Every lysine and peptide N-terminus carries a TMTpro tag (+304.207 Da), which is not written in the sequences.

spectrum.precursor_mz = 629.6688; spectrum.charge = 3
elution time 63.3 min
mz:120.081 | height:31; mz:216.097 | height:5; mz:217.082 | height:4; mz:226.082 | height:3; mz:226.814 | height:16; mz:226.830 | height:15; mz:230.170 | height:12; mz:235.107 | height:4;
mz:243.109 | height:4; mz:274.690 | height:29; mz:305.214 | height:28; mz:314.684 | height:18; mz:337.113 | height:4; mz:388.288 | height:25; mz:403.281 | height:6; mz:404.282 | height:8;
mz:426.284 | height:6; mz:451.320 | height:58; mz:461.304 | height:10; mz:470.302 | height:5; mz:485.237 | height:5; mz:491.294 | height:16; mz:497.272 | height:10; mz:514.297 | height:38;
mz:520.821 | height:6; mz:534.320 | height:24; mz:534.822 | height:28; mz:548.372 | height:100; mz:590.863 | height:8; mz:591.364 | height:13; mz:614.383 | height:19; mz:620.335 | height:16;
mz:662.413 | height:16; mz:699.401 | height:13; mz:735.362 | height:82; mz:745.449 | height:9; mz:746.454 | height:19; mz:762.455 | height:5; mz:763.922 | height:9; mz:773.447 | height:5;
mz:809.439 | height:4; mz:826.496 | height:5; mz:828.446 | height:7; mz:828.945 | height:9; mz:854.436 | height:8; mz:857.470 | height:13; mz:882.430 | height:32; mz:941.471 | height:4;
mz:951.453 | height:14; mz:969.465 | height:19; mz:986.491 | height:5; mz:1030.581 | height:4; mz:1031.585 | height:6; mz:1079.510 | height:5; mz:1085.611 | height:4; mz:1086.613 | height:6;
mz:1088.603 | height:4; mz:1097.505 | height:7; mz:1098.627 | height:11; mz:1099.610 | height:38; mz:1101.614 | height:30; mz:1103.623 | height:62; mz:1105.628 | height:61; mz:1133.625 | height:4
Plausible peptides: {"WEDFSQQNPK": "99%"}
Modified residues: only the fixed ones
Chemical formula: C73[13C]14H129N17[15N]4O25
Precursor mass error: +1.4 ppm
Share of listed intensity explained: 42%
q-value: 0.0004
Species: Bdellovibrio bacteriovorus
Neutral mass: 1885.985 Da
Order not shown by the fragments: none
Annotation: 451.32 [y(1)] | 548.37 [y(2)] | 274.69 [y(2)(2+)] | 662.41 [y(3)] | 491.29 [b(1)] | 620.34 [b(2)] | 735.36 [b(3)] | 882.43 [b(4)] | 969.47 [b(5)] | 773.45 [y(4)-NH3] | 951.45 [b(5)-H2O] | 1079.51 [b(6)-H2O] | 854.44 [a(4)] | 941.47 [a(5)] | 120.08 [F immonium] | 305.21 [intact tag]

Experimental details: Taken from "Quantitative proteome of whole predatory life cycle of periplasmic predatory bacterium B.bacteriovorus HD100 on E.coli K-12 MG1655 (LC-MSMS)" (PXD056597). Material from Bdellovibrio bacteriovorus HD100 was analysed. Sample details: strain: HD100 and K-12 MG1655; material: cell pellet; genotype: wild type; medium: Ca/HEPES buffer. enzyme=trypsin. MS instrument: Orbitrap Fusion Lumos.